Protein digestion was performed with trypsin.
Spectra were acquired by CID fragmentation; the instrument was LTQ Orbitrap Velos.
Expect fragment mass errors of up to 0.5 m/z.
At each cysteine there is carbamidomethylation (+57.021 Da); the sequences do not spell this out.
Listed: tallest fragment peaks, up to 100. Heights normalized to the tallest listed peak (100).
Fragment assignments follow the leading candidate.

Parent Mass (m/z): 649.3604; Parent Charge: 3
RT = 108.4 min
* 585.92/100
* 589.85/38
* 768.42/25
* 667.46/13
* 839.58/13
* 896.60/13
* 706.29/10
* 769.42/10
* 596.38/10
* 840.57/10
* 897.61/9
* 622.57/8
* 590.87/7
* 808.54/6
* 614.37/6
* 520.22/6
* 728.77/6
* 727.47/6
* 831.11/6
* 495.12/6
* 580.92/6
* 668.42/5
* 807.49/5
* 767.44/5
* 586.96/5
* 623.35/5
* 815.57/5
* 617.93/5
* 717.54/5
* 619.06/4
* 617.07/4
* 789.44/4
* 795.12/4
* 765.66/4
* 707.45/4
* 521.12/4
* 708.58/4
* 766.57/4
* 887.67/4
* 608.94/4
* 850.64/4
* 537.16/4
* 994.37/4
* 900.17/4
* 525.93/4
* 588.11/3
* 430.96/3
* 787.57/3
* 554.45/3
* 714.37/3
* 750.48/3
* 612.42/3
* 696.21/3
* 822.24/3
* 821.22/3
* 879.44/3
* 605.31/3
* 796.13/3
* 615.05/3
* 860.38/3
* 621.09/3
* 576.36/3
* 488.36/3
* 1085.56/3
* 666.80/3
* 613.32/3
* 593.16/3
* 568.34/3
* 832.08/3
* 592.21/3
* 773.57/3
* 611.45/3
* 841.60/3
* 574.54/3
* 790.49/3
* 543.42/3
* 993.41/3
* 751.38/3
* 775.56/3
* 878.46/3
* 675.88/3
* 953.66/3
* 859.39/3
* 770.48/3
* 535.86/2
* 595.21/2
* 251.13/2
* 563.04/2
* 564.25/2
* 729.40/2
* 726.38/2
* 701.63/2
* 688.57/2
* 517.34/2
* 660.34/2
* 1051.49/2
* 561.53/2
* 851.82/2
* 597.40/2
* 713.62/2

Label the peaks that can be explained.
520.22 b5+; 589.85 b11++; 596.38 y5+; 597.40 y5+ iso1; 667.46 y6+; 668.42 y6+ iso1; 706.29 b6+; 707.45 b6+ iso1; 768.42 y7+; 769.42 y7+ iso1; 807.49 b7+; 839.58 y8+ or y16-H2O++; 878.46 b8+; 896.60 b17++; 993.41 b9+

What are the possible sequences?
{"HLVGLWTADNATATNLLK(+8)": "99%"}

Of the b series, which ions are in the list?
b5, b6, b7, b8, b9, b11 and b17.